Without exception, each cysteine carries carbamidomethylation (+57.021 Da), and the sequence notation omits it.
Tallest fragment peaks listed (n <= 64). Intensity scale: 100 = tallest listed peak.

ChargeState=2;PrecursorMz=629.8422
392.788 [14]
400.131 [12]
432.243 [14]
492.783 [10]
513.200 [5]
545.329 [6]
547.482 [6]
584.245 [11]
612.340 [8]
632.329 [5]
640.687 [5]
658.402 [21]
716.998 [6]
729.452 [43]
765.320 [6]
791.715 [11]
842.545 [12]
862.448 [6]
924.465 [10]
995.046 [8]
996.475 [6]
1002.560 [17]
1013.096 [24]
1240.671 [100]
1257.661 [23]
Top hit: QQCLALLDAVK
How sure: very high
Not ruled out: n/a
Modifications: only the fixed ones; Mass error: -4.2 ppm; Intensity explained: 41%; Bonds covered: 6 of 10; Observed mass: 1257.670 Da; Order not fixed by the main ion series: D8-K11
Fragment annotation:
392.788 [14] n/a
400.131 [12] b(3)-NH3
432.243 [14] y(4)
492.783 [10] y(9)-H2O++
513.200 [5] n/a
545.329 [6] y(5)
547.482 [6] n/a
584.245 [11] b(5)-NH3
612.340 [8] n/a
632.329 [5] n/a
640.687 [5] n/a
658.402 [21] y(6)
716.998 [6] n/a
729.452 [43] y(7)
765.320 [6] n/a
791.715 [11] n/a
842.545 [12] y(8)
862.448 [6] n/a
924.465 [10] b(8)-H2O
995.046 [8] n/a
996.475 [6] b(9)-NH3
1002.560 [17] y(9)
1013.096 [24] n/a
1240.671 [100] n/a
1257.661 [23] n/a

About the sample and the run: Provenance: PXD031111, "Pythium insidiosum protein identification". The sample analysed here came from Pythium sp. PV So7. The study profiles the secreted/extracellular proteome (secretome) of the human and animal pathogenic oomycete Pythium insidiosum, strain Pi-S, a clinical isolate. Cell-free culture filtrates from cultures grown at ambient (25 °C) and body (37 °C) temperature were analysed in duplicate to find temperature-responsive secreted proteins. Sample conditions: strain: Pi-S; material: cell-free culture filtrate; medium: Sabouraud dextrose broth; time: 7 days; treatment: 25 °C (ambient temperature). Cleaved with trypsin. MS instrument: Bruker Daltonics micrOTOF series.